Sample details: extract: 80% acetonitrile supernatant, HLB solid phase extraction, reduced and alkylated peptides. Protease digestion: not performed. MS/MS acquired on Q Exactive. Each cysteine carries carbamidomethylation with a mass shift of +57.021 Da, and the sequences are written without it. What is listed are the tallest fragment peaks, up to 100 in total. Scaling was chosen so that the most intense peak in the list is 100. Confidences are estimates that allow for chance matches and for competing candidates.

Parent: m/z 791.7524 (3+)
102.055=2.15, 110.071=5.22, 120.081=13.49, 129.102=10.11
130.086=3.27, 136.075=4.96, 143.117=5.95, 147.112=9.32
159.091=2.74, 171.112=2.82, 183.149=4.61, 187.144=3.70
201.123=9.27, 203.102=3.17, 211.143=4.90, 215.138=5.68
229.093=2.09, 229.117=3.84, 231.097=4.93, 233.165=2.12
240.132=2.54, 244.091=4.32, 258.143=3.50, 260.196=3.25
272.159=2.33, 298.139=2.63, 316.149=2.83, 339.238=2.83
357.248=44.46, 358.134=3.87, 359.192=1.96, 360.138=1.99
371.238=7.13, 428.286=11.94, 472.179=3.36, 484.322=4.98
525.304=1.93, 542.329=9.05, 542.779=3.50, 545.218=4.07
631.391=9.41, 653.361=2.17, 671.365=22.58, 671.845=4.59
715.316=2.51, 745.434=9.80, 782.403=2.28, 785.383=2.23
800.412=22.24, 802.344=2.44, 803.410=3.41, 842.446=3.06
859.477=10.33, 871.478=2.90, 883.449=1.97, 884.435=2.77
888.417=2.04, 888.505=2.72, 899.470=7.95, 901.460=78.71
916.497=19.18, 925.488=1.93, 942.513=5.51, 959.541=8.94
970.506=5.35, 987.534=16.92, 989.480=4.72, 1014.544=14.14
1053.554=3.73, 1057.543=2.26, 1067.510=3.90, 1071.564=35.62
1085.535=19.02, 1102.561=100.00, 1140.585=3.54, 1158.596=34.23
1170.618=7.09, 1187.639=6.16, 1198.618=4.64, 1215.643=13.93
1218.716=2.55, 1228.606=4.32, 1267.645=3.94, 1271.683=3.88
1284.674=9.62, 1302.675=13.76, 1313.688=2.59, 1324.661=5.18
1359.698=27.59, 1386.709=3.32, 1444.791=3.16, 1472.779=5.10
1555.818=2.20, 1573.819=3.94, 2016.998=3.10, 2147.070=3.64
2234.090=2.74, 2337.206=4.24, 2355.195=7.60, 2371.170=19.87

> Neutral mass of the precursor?
Computed: 2372.235 Da. Method: (m/z − 1.00728) × 3.

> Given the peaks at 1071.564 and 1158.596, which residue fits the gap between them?
Taking the difference yields 87.032, in agreement with serine (S), residue mass 87.032.

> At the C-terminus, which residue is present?
Lysine, symbol K.

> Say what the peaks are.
{"147.112": "y1", "260.196": "y2", "357.248": "y3", "428.286": "y4", "542.329": "y5", "671.365": "y6", "800.412": "y7", "901.460": "y8", "1014.544": "y9", "1071.564": "y10", "1158.596": "y11", "1271.683": "y12", "1386.709": "y13", "215.138": "b2", "371.238": "b3", "484.322": "b4", "631.391": "b5", "745.434": "b6", "859.477": "b7", "916.497": "b8", "987.534": "b9", "1102.561": "b10", "1215.643": "b11", "1302.675": "b12", "1359.698": "b13", "1472.779": "b14", "1573.819": "b15", "2016.998": "b19", "129.102": "y1-H2O", "130.086": "y1-NH3", "339.238": "y3-H2O", "525.304": "y5-NH3", "653.361": "y6-H2O", "782.403": "y7-H2O", "883.449": "y8-H2O", "884.435": "y8-NH3", "1053.554": "y10-H2O", "1140.585": "y11-H2O", "842.446": "b7-NH3", "899.470": "b8-NH3", "970.506": "b9-NH3", "1085.535": "b10-NH3", "542.779": "b10-H2O++", "1198.618": "b11-NH3", "1284.674": "b12-H2O", "671.845": "b13-NH3++", "1555.818": "b15-H2O", "187.144": "a2", "888.505": "a8", "959.541": "a9", "1444.791": "a14", "143.117": "int GI-CO", "171.112": "int GI", "183.149": "int PL-CO", "201.123": "int LS", "203.102": "int TE-CO", "211.143": "int PL", "229.093": "int NN", "229.117": "int DL", "231.097": "int TE", "240.132": "int LSG-H2O", "244.091": "int EN", "258.143": "int LSG", "272.159": "int GIT", "298.139": "int DLS-H2O", "316.149": "int DLS", "358.134": "int NGAD", "359.192": "int SGIT", "360.138": "int TEE", "102.055": "immonium E", "120.081": "immonium F"}

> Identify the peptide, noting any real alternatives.
ITRIFNNGADLSGITEENAPLK, probability 0.99

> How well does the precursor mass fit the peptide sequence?
The deviation from the calculated m/z of 791.7518 is +0.8 ppm.

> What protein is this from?
Alpha-1-antitrypsin 1-1 (Serpina1a, P07758), residues 326 to 347; number of other genes with the same peptide: 3.